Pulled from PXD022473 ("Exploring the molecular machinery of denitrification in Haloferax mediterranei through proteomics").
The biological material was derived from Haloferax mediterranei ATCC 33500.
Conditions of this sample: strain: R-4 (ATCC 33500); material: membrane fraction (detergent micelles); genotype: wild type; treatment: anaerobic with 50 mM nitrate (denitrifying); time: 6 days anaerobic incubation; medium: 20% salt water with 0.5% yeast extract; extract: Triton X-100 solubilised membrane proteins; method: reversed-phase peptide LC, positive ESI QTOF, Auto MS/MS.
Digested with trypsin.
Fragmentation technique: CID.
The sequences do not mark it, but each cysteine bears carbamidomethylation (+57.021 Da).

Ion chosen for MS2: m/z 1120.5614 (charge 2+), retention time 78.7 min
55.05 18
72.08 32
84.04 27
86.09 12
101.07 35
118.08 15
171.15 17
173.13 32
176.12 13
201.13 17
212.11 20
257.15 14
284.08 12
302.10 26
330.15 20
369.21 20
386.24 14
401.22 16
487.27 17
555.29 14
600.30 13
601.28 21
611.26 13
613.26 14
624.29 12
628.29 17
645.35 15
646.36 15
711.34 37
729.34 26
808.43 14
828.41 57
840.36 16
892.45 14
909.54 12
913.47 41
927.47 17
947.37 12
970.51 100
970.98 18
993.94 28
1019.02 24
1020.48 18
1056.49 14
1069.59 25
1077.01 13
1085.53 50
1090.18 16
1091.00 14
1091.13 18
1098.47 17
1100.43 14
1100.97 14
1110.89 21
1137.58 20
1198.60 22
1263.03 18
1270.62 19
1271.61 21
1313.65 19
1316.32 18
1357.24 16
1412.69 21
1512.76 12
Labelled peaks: y5+ at 645.35, y8+ at 970.51, y9+ at 1085.53, y10+ at 1198.60, y11+ at 1313.65, y12+ at 1412.69, y16++ at 913.47, y17++ at 970.98, b2+ at 201.13, b6+ at 601.28, b7+ at 729.34, b8+ at 828.41, b9+ at 927.47, b12+ at 1270.62, b7-H2O+ at 711.34, b11-H2O+ at 1137.58, a2+ at 173.13, internal DGE at 302.10, imm. V at 72.08, imm. E-H2O at 84.04, imm. L/I at 86.09
Assignment: TVVDGEQVVDLDPDIGYLHR
Reliability: firm
Theoretical neutral mass: 2239.1121 Da
Bonds covered: 11 of 19
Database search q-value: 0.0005
Source protein: NADH dehydrogenase, subunit CD (Ubiquinone) (nuoCD, I3R386)
Precursor neutral mass: 2239.108 Da
Order not shown by the fragments: T1-V2, G5-E6, P13-I15, G16-R20